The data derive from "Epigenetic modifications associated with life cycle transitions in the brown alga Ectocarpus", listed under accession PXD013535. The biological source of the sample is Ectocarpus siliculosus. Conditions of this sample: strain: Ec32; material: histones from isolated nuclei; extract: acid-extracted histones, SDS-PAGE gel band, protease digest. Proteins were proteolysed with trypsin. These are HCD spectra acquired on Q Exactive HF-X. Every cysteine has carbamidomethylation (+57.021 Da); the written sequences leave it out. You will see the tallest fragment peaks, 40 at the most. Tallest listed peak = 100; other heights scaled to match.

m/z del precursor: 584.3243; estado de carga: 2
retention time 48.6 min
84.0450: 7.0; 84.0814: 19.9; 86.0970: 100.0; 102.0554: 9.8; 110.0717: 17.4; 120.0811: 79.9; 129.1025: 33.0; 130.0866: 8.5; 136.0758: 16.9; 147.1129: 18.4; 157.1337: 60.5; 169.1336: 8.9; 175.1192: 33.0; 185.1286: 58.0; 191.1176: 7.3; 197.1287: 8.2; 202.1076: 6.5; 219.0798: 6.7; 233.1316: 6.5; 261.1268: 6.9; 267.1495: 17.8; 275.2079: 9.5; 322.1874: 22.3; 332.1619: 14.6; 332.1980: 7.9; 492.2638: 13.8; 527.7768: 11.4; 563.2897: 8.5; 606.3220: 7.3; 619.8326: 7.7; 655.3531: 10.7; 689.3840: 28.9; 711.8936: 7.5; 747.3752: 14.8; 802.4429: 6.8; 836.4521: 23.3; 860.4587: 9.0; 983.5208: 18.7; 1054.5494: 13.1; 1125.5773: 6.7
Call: LAFFGEEVKK (99%)
Modified residues: none | Error: +0.4 ppm | Cleavages seen: 6 of 9 | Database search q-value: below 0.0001 | Protein: V-type proton ATPase subunit a (Esi_0002_0045, D7FPY6) | Location: 148-157 | Organism: Ectocarpus siliculosus | Precursor neutral mass: 1166.634 Da | Order taken from the database: G5-V8
Peak assignments: 84.0450 (E-H2O immonium) | 84.0814 (K-NH3 immonium) | 86.0970 (L/I immonium) | 102.0554 (E immonium) | 120.0811 (F immonium) | 129.1025 (y1-H2O) | 130.0866 (y1-NH3) | 147.1129 (y1) | 157.1337 (a2) | 185.1286 (b2) | 275.2079 (y2) | 332.1980 (b3) | 492.2638 (y8(2+)) | 527.7768 (y9(2+)) | 689.3840 (y6) | 836.4521 (y7) | 983.5208 (y8) | 1054.5494 (y9)
Looks chimeric with: IAM(ox)LAIAGHLTQQNTR, 3+, precursor 585.32. Ions: 175.1192 (y1) | 332.1619 (b3) | 747.3752 (y6) | 860.4587 (y7) | 1125.5773 (y10)